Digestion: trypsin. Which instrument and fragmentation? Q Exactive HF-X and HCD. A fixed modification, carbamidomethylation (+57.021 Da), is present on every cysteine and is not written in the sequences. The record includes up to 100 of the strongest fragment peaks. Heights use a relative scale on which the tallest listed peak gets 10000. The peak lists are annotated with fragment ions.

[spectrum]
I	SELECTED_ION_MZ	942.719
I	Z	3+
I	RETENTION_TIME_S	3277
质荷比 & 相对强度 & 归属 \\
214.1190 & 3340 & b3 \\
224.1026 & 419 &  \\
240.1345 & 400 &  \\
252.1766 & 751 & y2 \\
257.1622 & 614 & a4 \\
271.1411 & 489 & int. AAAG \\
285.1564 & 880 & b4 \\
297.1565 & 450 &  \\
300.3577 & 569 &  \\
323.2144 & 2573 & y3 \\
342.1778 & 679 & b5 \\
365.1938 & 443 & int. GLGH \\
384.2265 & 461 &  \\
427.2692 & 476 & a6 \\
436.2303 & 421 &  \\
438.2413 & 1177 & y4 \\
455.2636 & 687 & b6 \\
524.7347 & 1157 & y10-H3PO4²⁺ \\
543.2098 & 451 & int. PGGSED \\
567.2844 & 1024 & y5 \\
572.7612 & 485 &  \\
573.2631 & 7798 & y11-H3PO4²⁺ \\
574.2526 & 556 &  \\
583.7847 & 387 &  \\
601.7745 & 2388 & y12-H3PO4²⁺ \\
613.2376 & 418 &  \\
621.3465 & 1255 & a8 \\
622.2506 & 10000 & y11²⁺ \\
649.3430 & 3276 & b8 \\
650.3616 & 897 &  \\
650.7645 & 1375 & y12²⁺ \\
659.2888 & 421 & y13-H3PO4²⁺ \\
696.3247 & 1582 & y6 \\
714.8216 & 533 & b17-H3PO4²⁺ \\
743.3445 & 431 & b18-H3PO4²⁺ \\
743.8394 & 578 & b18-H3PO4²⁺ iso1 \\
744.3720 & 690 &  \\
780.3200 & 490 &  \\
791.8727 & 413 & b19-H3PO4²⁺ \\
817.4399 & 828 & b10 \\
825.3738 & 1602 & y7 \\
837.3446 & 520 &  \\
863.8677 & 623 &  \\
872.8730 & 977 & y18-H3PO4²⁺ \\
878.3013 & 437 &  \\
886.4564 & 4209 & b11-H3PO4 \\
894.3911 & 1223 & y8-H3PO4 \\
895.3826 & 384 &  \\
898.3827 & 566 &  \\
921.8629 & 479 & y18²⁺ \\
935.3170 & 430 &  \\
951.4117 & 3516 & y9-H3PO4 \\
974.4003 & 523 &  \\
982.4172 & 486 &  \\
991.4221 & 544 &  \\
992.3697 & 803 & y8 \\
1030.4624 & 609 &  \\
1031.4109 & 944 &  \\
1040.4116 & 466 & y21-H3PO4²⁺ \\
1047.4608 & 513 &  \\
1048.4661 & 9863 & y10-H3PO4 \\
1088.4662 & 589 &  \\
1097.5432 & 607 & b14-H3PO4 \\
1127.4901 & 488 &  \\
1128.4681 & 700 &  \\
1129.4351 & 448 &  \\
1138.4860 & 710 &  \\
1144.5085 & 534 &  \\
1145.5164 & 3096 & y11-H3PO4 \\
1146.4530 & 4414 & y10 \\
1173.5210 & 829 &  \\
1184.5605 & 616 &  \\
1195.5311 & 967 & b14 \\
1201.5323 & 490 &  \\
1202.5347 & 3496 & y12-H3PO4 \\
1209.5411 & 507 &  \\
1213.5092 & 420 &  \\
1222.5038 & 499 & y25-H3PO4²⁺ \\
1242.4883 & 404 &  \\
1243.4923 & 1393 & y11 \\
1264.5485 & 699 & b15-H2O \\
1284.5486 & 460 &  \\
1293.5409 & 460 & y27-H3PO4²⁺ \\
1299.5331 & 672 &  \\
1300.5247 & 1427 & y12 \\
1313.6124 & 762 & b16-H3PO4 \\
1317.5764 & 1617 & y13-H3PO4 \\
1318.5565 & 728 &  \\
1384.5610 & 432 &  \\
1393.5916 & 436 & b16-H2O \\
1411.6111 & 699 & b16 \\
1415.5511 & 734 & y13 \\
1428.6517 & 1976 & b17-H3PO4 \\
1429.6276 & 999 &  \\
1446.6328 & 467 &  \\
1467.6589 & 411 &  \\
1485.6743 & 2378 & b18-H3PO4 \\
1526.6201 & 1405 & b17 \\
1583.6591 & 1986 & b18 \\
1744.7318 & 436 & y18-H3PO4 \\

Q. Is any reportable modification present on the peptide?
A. Yes. Mods: phosphorylation on S11, phosphorylation on S22 and a heavy SILAC label on R29.

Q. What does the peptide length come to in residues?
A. Its length is 29 residues.

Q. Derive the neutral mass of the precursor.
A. Neutral mass = 3 × (m/z − 1.00728) = 2825.135 Da.

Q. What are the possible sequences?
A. AAAAGLGHPAS[Phospho]PGGSEDGPPGS[Phospho]EEEDAAR[Label:13C(6)] (0.99)

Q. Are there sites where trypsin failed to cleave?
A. No missed cleavages.

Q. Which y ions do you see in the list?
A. y2, y3, y4, y5, y6, y7, y8, y10, y11, y12, y13 and y18.